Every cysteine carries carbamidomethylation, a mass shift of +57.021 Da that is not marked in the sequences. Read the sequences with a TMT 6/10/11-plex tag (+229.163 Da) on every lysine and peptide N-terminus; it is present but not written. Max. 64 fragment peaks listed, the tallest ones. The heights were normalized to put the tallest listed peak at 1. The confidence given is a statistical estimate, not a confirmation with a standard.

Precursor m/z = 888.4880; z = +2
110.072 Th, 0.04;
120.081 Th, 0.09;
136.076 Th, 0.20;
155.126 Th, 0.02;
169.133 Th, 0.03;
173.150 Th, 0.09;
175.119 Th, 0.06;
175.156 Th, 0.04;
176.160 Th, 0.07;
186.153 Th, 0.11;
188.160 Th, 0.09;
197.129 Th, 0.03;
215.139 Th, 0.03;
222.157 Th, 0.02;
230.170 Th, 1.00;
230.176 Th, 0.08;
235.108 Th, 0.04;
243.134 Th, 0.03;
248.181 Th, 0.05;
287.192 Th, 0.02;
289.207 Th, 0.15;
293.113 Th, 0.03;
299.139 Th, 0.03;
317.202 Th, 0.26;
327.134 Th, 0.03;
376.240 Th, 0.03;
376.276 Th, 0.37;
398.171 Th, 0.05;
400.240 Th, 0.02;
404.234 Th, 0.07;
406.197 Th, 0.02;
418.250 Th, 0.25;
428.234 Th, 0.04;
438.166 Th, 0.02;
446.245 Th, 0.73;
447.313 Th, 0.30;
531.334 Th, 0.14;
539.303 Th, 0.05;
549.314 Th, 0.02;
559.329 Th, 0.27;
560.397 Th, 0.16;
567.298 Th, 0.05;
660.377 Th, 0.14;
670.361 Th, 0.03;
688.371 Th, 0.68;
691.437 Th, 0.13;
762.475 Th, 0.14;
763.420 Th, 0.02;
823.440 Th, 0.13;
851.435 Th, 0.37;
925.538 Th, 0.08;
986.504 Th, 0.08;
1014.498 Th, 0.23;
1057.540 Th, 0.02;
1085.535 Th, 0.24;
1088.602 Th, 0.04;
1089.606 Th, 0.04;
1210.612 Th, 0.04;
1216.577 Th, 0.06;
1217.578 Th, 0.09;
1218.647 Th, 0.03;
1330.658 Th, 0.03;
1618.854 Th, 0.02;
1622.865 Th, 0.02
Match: SEIEYYAMLAK
Reliability: near certain
Other contenders: none
Mods: only the fixed ones
Formula: C76[13C]8H132N14[15N]2O23S
Bonds covered: 10 of 10
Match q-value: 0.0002
Observed mass: 1774.961 Da
Annotated peaks:
110.072 Th, 0.04 unassigned;
120.081 Th, 0.09 unassigned;
136.076 Th, 0.20 imm Y;
155.126 Th, 0.02 unassigned;
169.133 Th, 0.03 unassigned;
173.150 Th, 0.09 unassigned;
175.119 Th, 0.06 unassigned;
175.156 Th, 0.04 unassigned;
176.160 Th, 0.07 unassigned;
186.153 Th, 0.11 unassigned;
188.160 Th, 0.09 unassigned;
197.129 Th, 0.03 unassigned;
215.139 Th, 0.03 int(EI-CO);
222.157 Th, 0.02 unassigned;
230.170 Th, 1.00 tag ion;
230.176 Th, 0.08 unassigned;
235.108 Th, 0.04 int(YA);
243.134 Th, 0.03 int(EI);
248.181 Th, 0.05 unassigned;
287.192 Th, 0.02 unassigned;
289.207 Th, 0.15 a1;
293.113 Th, 0.03 int(EY);
299.139 Th, 0.03 int(YY-CO);
317.202 Th, 0.26 b1;
327.134 Th, 0.03 int(YY);
376.240 Th, 0.03 unassigned;
376.276 Th, 0.37 y1;
398.171 Th, 0.05 int(YYA);
400.240 Th, 0.02 unassigned;
404.234 Th, 0.07 unassigned;
406.197 Th, 0.02 int(IEY);
418.250 Th, 0.25 a2;
428.234 Th, 0.04 b2-H2O;
438.166 Th, 0.02 unassigned;
446.245 Th, 0.73 b2;
447.313 Th, 0.30 y2;
531.334 Th, 0.14 a3;
539.303 Th, 0.05 unassigned;
549.314 Th, 0.02 unassigned;
559.329 Th, 0.27 b3;
560.397 Th, 0.16 y3;
567.298 Th, 0.05 unassigned;
660.377 Th, 0.14 a4;
670.361 Th, 0.03 b4-H2O;
688.371 Th, 0.68 b4;
691.437 Th, 0.13 y4;
762.475 Th, 0.14 y5;
763.420 Th, 0.02 unassigned;
823.440 Th, 0.13 a5;
851.435 Th, 0.37 b5;
925.538 Th, 0.08 y6;
986.504 Th, 0.08 a6;
1014.498 Th, 0.23 b6;
1057.540 Th, 0.02 a7;
1085.535 Th, 0.24 b7;
1088.602 Th, 0.04 y7;
1089.606 Th, 0.04 y7 iso1;
1210.612 Th, 0.04 unassigned;
1216.577 Th, 0.06 b8;
1217.578 Th, 0.09 b8 iso1;
1218.647 Th, 0.03 unassigned;
1330.658 Th, 0.03 unassigned;
1618.854 Th, 0.02 unassigned;
1622.865 Th, 0.02 unassigned

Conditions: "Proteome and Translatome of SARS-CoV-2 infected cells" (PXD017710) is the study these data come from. The sample material stems from Homo sapiens. Methanol/chloroform precipitation, urea lysis, LysC/trypsin digestion, C18 SepPak desalting, TMT labelling, pooling, high-pH reversed-phase fractionation (8 fractions); Q Exactive HF. Recorded for this sample: run type: fraction series; material: cells; fraction: 5. Enzymatic digestion was performed using trypsin. For these measurements the instrument was Q Exactive HF and fragmentation was done by HCD.